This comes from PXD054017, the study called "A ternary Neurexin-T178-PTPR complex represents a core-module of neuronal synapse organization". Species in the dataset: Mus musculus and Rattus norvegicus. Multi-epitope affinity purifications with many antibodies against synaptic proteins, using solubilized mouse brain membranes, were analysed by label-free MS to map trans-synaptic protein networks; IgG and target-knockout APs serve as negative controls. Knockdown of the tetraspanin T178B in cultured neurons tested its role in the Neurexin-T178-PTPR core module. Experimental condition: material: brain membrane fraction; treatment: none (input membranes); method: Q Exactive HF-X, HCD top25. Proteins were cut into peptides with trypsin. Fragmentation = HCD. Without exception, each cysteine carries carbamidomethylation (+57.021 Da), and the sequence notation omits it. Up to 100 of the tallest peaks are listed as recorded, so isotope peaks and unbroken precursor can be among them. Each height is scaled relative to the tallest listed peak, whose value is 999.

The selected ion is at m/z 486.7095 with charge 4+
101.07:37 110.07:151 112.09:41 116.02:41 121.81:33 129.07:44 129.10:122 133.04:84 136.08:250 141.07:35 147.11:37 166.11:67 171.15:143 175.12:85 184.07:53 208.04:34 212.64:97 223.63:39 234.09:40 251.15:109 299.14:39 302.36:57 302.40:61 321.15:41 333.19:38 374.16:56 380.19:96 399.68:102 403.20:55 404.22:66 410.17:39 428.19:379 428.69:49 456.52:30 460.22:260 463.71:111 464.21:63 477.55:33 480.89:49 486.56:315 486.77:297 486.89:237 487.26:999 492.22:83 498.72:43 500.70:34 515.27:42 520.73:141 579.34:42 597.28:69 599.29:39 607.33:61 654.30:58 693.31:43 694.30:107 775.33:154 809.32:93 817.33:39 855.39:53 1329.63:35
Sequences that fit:
#1 LHEYCGGSGGAGGSGHGGGGGR (99%)
Formula: C76H114N30O29S
Calculated monoisotopic mass: 1942.8089 Da
Mass error: +0.0 ppm
Intensity explained: 39%
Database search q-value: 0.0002
Measured neutral mass: 1942.809 Da
Order not fixed by the main ion series: L1-H2, Y4-G7, G13-S14
Peak identities: y11^2 = 428.19, y6 = 460.22, imm Y = 136.08, imm H = 110.07, y14^2 = 520.73, y12^2 = 463.71, b2 = 251.15, y10^2 = 399.68, b3 = 380.19, y1 = 175.12, imm C(cam) = 133.04, y13^2 = 492.22, y7 = 597.28, y12^2 M+1 = 464.21, y8 = 654.30, y5 = 403.20, y11^2 M+1 = 428.69, GA internal = 129.07, imm R-17 = 112.09, b7 = 817.33, y7^2 = 299.14, GA-28 internal = 101.07, b10-18^2 = 500.70